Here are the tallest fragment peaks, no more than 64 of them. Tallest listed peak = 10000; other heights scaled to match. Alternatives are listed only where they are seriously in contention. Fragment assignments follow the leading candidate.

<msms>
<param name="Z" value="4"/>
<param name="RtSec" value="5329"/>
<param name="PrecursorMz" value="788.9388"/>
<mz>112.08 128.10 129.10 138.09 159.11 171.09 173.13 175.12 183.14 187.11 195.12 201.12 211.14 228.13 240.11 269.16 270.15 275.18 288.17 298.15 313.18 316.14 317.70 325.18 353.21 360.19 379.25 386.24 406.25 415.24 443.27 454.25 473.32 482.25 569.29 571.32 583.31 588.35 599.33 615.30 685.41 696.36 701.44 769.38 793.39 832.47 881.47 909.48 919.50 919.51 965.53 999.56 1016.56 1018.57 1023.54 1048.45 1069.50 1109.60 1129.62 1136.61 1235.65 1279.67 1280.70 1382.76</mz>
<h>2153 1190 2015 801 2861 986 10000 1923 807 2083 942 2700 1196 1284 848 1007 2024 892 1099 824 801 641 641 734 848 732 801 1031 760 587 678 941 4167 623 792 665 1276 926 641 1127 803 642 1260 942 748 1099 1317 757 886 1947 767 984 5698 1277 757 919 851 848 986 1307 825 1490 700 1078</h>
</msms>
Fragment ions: 175.12 -> y1 +R; 473.32 -> y4 +AVK; 588.35 -> y5 +D; 701.44 -> y6 +L; 832.47 -> y7 +M; 919.51 -> y8 +S; 1016.56 -> y9 +P; 201.12 -> b2 +TV; 571.32 -> y5-NH3; 270.15 -> b3-H2O; 173.13 -> a2
What it could be:
- TVSVLNPLEAERNVLSTSLLPSMLDAVKR [90%]
Modified residues: none
Molecular formula: C137H238N38O44S
Calculated mass: 3151.7275 Da
Matched intensity: 38%
Cleavages seen: 8 of 28

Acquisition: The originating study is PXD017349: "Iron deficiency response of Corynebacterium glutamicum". organism=Corynebacterium glutamicum ATCC 13032. Experimental condition: strain: ATCC 13032; genotype: wild type; material: cells; medium: glucose minimal medium; time: late exponential phase; treatment: regular iron; dose: 36 µM iron. enzyme=trypsin. Measured on TripleTOF 6600.